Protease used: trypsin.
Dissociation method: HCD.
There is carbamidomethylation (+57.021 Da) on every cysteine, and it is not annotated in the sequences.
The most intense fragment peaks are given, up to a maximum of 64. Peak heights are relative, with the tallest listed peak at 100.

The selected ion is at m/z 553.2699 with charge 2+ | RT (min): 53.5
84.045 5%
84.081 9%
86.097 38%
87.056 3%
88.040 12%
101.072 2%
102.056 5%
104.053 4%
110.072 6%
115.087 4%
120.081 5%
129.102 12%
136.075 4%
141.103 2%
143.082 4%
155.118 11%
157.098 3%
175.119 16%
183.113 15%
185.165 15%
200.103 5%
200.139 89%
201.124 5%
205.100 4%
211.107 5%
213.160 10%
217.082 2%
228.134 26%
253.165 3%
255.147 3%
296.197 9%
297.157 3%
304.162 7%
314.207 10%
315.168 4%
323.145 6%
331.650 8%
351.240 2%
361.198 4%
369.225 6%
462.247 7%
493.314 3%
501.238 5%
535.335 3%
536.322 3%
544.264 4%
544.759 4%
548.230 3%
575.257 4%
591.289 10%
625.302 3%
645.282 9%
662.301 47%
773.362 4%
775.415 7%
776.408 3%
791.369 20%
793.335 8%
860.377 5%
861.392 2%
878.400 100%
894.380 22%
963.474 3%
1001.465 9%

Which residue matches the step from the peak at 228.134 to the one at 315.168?
The gap equals 87.034 and corresponds to serine (S), which has a residue mass of 87.032.

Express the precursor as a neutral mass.
1104.525 Da, where the mass equals 2 times (m/z − 1.00728).

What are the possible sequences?
NLSEAETWR (0.99)

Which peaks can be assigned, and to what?
175.12: y1, 361.20: y2, 462.25: y3, 591.29: y4, 791.37: y6, 878.40: y7, 228.13: b2, 315.17: b3, 773.36: y6-H2O, 211.11: b2-NH3, 297.16: b3-H2O, 87.06: a1, 200.14: a2, 544.26: precursor-H2O²⁺, 544.76: precursor-NH3²⁺, 183.11: internal LS-H2O, 201.12: internal LS, 217.08: internal SE, 84.05: imm(E-H2O), 86.10: imm(L/I), 102.06: imm(E)